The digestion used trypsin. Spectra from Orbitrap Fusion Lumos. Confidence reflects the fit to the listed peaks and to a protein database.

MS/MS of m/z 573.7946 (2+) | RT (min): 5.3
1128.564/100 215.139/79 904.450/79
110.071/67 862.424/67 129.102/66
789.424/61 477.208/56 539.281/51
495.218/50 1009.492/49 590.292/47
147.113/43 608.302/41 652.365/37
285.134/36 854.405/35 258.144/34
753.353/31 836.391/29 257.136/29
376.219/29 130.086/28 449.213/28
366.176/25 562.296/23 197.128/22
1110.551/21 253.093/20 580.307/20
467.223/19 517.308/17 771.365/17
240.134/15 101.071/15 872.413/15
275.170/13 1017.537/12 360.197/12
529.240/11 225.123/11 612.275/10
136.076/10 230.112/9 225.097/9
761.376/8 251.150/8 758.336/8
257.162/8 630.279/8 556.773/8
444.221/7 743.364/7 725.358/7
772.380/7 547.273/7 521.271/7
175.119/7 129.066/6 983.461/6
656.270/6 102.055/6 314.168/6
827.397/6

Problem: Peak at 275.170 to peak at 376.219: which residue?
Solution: The gap amounts to 101.049; the matching residue is threonine (T) at residue mass 101.048.

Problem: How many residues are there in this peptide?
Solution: The peptide is 9 residues long.

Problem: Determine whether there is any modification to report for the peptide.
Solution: None to report.

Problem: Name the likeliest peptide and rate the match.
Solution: {"EIDHIYTQK": "99%"}

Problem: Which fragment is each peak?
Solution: 101.07 -> imm. Q; 102.06 -> a1; 110.07 -> imm. H; 129.10 -> y1-H2O; 130.09 -> y1-NH3; 136.08 -> imm. Y; 147.11 -> y1; 215.14 -> a2; 225.10 -> int DH-CO; 225.12 -> b2-H2O; 230.11 -> int TQ; 251.15 -> int HI; 253.09 -> int DH; 257.16 -> y2-H2O; 258.14 -> y2-NH3; 275.17 -> y2; 366.18 -> int IDH; 376.22 -> y3; 467.22 -> a4; 477.21 -> b4-H2O; 495.22 -> b4; 521.27 -> y4-H2O; 529.24 -> int DHIY; 539.28 -> y4; 580.31 -> a5; 590.29 -> b5-H2O; 608.30 -> b5; 652.37 -> y5; 753.35 -> b6-H2O; 771.37 -> b6; 789.42 -> y6; 854.41 -> b7-H2O; 872.41 -> b7; 904.45 -> y7; 1017.54 -> y8

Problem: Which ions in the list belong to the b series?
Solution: b4, b5, b6 and b7.

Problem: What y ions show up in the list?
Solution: y1, y2, y3, y4, y5, y6, y7 and y8.

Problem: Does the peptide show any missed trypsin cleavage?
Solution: None present.